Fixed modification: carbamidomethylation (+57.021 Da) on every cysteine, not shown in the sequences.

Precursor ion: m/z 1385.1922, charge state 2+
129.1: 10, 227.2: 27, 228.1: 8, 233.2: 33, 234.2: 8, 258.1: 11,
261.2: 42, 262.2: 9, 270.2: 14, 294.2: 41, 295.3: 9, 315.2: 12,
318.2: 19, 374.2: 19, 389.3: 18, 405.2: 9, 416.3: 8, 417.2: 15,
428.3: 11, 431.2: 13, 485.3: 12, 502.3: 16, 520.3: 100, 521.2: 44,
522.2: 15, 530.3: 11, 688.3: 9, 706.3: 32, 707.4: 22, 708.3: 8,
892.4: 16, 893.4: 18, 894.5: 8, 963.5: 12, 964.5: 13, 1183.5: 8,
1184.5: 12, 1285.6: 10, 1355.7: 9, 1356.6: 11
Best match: IFLGVGTGEALNEIATGYAGEWPEFK [90%]
Elemental formula: C129H189N29O39; Calculated mass: 2768.3697 Da; Backbone bonds with an ion: 11 of 25; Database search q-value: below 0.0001; Organism: Mycolicibacterium smegmatis; Order taken from the database: I1-F2, G6-I14, A15-T16, G17-Y18, G20-E21, P23-E24, F25-K26
Fragment matches: 129.1 y1-H2O; 233.2 a2; 261.2 b2; 294.2 y2; 374.2 b3; 405.2 y3-H2O; 431.2 b4; 502.3 a5; 520.3 y4; 521.2 y4 isotope; 530.3 b5; 688.3 b7 or y5-H2O; 706.3 y5; 892.4 y7; 963.5 y8; 1183.5 y10; 1355.7 y12

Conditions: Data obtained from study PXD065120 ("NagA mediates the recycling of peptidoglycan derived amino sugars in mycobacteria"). The sample originates from Mycolicibacterium smegmatis. Whole-cell proteomics of Mycobacterium smegmatis wild type and a nagA deletion mutant grown in 7H9 medium to mid-exponential phase. The study asks how loss of the GlcNAc-6-P deacetylase NagA changes cell wall related protein abundance. Experimental condition: material: whole cells; medium: Middlebrook 7H9; time: mid-exponential phase (OD600 0.8); genotype: nagA deletion mutant. Digested with trypsin. Mass spectrometer used: Orbitrap Fusion. Expect fragment mass errors of up to 0.5 m/z.